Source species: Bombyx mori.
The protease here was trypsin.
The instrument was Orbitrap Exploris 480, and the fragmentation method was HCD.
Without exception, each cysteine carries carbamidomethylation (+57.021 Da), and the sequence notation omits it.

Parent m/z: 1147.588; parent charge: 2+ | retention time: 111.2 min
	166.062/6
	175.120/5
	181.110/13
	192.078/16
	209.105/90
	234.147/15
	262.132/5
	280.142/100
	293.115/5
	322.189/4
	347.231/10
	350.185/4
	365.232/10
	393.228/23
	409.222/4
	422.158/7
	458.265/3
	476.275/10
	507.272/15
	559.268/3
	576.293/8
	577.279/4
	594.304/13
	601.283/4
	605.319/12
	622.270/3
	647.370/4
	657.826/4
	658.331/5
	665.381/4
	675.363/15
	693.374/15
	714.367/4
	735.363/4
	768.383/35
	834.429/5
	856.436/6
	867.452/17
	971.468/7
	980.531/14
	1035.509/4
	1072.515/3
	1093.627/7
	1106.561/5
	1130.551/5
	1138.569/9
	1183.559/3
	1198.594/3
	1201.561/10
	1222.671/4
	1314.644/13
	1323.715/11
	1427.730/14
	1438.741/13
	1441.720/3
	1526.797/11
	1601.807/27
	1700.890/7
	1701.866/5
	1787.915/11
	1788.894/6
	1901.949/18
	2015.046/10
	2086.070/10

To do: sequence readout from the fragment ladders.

A precursor at m/z 1147.588 with charge 2+ means a neutral mass of 2293.161 Da.

Starting from water plus a proton (19.018), the y series reads from the C-terminus:
y2 234.147: +215.129 = a mass that would fit K + S
y3 347.231: +113.084 = L/I
y4 476.275: +129.044 = E
y5 605.319: +129.044 = E
y6 768.383: +163.064 = Y
y7 867.452: +99.069 = V
y8 980.531: +113.079 = L/I
y9 1093.627: +113.096 = L/I
y10 1222.671: +129.044 = E
y11 1323.715: +101.044 = T
y12 1438.741: +115.026 = D
y13 1601.807: +163.066 = Y
y14 1700.890: +99.083 = V
y15 1787.915: +87.025 = S
y16 1901.949: +114.034 = N
y17 2015.046: +113.097 = L/I
y18 2086.070: +71.024 = A
Whole peptide (MH+) minus the last y ion: 208.10 = a mass that would fit A + H

Here is the b series, read from the N-terminus and starting from a proton (1.007):
b2 209.105: +208.098 = a mass that would fit A + H
b3 280.142: +71.037 = A
b4 393.228: +113.086 = L/I
b5 507.272: +114.044 = N
b6 594.304: +87.032 = S
b7 693.374: +99.070 = V
b8 856.436: +163.062 = Y
b9 971.468: +115.032 = D
b10 1072.515: +101.047 = T
b11 1201.561: +129.046 = E
b12 1314.644: +113.083 = L/I
b13 1427.730: +113.086 = L/I
b14 1526.797: +99.067 = V

These singly charged ions give only part of the sequence: (208.098 Da)ALNSVYDTELLVYEEL(215.129 Da). Each L may be isoleucine.

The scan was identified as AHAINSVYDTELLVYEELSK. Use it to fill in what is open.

- AH: calculated 208.096, observed 208.098
- SK: calculated 215.127, observed 215.129
Its calculated mass is 2293.148 Da, and the precursor gives 2293.161.

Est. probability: 99%
Peak identities:
mz,ion
234.147,y2+
347.231,y3+
476.275,y4+
605.319,y5+
768.383,y6+
867.452,y7+
980.531,y8+
1093.627,y9+
1222.671,y10+
1323.715,y11+
1438.741,y12+
1601.807,y13+
1700.890,y14+
1787.915,y15+
1901.949,y16+
2015.046,y17+
2086.070,y18+
209.105,b2+
280.142,b3+
393.228,b4+
507.272,b5+
594.304,b6+
693.374,b7+
856.436,b8+
971.468,b9+
1072.515,b10+
1201.561,b11+
601.283,b11++
1314.644,b12+
657.826,b12++
1427.730,b13+
714.367,b13++
1526.797,b14+
458.265,y4-H2O+
262.132,b3-H2O+
576.293,b6-H2O+
577.279,b6-NH3+
675.363,b7-H2O+
181.110,a2+
365.232,a4+
665.381,a7+
293.115,int. YE
322.189,int. HAI
422.158,int. YEE
658.331,b12++ iso1